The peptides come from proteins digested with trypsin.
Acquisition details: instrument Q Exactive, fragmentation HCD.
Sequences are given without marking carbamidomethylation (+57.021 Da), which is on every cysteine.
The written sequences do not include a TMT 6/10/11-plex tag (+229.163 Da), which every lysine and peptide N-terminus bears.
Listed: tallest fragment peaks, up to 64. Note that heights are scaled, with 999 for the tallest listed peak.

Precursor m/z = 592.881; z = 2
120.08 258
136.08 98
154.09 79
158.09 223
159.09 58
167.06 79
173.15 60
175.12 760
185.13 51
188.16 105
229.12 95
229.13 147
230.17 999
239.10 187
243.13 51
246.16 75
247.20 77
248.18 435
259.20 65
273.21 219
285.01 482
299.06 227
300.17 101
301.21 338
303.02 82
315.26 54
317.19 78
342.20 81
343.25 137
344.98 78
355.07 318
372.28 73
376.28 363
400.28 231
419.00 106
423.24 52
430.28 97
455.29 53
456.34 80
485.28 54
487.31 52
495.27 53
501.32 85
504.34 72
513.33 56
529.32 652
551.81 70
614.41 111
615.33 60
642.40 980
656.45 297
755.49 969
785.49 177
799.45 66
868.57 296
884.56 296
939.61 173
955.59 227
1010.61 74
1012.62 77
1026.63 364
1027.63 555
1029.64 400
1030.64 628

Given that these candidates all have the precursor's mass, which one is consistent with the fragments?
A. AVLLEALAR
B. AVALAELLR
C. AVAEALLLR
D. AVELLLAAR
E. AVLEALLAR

Answer: D, AVELLLAAR.

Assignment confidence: 99%
What each peak is:
- 175.12: y1
- 246.16: y2
- 317.19: y3
- 430.28: y4
- 656.45: y6
- 785.49: y7
- 884.56: y8
- 301.21: b1
- 400.28: b2
- 529.32: b3
- 642.40: b4
- 755.49: b5
- 868.57: b6
- 939.61: b7
- 158.09: y1-NH3
- 229.13: y2-NH3
- 300.17: y3-NH3
- 273.21: a1
- 372.28: a2
- 501.32: a3
- 614.41: a4
- 185.13: internal LA
- 229.12: internal VE
- 243.13: internal EL
- 342.20: internal VEL
- 455.29: internal VELL
- 230.17: tag ion